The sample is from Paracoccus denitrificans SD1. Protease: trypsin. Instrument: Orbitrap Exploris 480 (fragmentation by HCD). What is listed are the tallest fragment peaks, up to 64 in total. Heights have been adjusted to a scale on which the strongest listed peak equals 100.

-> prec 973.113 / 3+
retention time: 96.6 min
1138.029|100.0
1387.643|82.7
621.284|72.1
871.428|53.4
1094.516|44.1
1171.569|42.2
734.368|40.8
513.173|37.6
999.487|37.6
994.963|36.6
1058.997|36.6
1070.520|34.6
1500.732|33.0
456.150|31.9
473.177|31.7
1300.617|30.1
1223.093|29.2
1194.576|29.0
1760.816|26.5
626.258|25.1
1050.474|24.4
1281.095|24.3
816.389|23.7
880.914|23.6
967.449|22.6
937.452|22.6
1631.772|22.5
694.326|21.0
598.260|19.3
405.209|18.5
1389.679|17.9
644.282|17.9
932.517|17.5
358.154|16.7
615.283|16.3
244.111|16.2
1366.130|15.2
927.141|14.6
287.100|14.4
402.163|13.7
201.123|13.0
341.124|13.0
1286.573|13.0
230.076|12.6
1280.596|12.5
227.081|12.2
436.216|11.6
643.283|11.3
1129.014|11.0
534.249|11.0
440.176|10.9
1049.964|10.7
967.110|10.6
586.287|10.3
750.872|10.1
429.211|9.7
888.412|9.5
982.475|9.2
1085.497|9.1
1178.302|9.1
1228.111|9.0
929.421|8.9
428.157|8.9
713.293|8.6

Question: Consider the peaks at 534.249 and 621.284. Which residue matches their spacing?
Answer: Observed 87.035, residue mass 87.032, matched to serine (S).

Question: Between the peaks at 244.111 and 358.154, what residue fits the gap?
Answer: The step is 114.043; asparagine (N) has residue mass 114.043 and matches it.

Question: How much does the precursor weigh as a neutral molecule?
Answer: 2916.317 Da. Working: subtract the proton mass 1.00728 from the m/z, then multiply by 3.

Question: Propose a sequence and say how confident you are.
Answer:
* WGNDGLSAQDIEMLSETAQHISETER: 99%

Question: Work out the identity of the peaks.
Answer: 1138.03: y20++, 1387.64: y12, 621.28: y5, 871.43: y7, 1094.52: y19++, 1171.57: y10, 734.37: y6, 513.17: b5-NH3, 999.49: y8, 994.96: y17++, 1059.00: y18++, 1070.52: y9, 1500.73: y13, 456.15: b4-NH3, 473.18: b4, 1300.62: y11, 1223.09: y22++, 1194.58: y21++, 1760.82: y15, 626.26: b6-NH3, 1050.47: y18-NH3++, 1281.10: y23++ iso1, 816.39: y14++, 880.91: y15++, 967.45: parent-NH3+++, 937.45: y16++, 1631.77: y14, 694.33: y12++, 405.21: y3, 358.15: b3, 244.11: b2, 1366.13: y25++, 287.10: GND internal, 402.16: SAQD internal, 201.12: LS internal, 341.12: b3-NH3, 1286.57: b12, 230.08: ND internal, 1280.60: y23++, 436.22: y7++, 643.28: b6, 1129.01: y20-H2O++, 534.25: y4, 967.11: parent-H2O+++, 586.29: y10++, 750.87: y13++, 1085.50: y19-H2O++, 929.42: b9, 713.29: b7-NH3

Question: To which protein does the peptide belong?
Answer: Ribonuclease R (rnr, A1B5Z3), residues 580 to 605.

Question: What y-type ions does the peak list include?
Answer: y3, y4, y5, y6, y7, y8, y9, y10, y11, y12, y13, y14, y15, y16, y17, y18, y19, y20, y21, y22, y23 and y25.